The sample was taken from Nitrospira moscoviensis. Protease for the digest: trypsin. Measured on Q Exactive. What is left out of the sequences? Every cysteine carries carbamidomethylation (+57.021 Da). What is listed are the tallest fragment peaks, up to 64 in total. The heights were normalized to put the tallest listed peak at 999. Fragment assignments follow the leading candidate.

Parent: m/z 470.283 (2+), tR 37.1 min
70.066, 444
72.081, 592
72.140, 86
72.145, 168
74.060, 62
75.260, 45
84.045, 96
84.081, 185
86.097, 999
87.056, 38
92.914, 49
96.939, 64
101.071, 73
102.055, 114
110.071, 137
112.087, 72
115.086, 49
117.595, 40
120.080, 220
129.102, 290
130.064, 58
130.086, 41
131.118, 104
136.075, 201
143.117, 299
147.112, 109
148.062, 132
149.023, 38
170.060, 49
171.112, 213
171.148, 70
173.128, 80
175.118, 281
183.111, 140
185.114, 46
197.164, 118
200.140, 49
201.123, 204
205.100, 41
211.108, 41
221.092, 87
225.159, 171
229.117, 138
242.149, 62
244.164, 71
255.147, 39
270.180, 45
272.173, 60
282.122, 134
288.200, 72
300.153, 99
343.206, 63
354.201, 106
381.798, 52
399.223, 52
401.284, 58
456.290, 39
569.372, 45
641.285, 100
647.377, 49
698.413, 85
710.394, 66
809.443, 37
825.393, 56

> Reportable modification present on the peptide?
Negative.

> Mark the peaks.
175.118 (y1) | 272.173 (y2) | 343.206 (y3) | 456.290 (y4) | 569.372 (y5) | 698.413 (y6) | 242.149 (b2) | 255.147 (y2-NH3) | 809.443 (y7-NH3) | 70.066 (immonium P) | 84.045 (immonium E-H2O) | 86.097 (immonium L/I) | 101.071 (immonium Q) | 102.055 (immonium E) | 112.087 (immonium R-NH3)

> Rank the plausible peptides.
LQELLAPR, 0.99

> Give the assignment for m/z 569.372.
That's y5 at m/z 569.372, in other words the last 5 residues (LLAPR), charge 1+.